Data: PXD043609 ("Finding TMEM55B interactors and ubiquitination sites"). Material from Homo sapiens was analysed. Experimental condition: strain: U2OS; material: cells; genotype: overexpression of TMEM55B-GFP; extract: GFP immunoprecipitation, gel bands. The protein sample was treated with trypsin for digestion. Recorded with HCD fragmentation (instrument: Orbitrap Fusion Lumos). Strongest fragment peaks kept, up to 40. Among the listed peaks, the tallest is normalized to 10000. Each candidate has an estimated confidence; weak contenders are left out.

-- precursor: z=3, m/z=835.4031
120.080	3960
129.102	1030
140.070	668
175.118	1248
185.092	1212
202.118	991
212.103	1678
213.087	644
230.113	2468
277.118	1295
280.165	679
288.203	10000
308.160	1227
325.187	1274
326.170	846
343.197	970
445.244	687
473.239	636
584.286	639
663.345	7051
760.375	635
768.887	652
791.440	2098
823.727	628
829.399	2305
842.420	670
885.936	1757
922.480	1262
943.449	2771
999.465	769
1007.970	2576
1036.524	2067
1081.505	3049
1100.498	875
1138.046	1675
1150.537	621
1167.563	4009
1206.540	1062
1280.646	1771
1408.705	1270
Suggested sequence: QTLFEDSFQQIMNMKPYDLR
Confidence in the match: almost certain, 99%
Competing matches: nothing close
Molecular formula: C111H170N28O34S2
Monoisotopic mass: 2503.1876 Da
Share of listed intensity explained: 91%
Backbone bonds with an ion: 17 of 19
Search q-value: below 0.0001
From protein: NEDD4-like E3 ubiquitin-protein ligase WWP2 (WWP2, O00308)
Location: 522-541
Protein's organism: Homo sapiens
Identified fragments: 120.080 -> immonium F; 175.118 -> y1; 202.118 -> y3²⁺; 212.103 -> b2-H2O; 213.087 -> b2-NH3; 230.113 -> b2; 277.118 -> int FE; 288.203 -> y2; 325.187 -> b3-H2O; 326.170 -> b3-NH3; 343.197 -> b3; 473.239 -> b4-NH3; 584.286 -> y9²⁺; 663.345 -> y5; 760.375 -> y12-NH3²⁺; 768.887 -> y12²⁺; 791.440 -> y6; 829.399 -> parent-H2O³⁺; 842.420 -> y13²⁺; 885.936 -> y14²⁺; 922.480 -> y7; 943.449 -> y15²⁺; 999.465 -> y16-NH3²⁺; 1007.970 -> y16²⁺; 1036.524 -> y8; 1081.505 -> y17²⁺; 1100.498 -> b18-NH3²⁺; 1138.046 -> y18²⁺; 1150.537 -> y9-NH3; 1167.563 -> y9; 1206.540 -> b10-H2O; 1280.646 -> y10; 1408.705 -> y11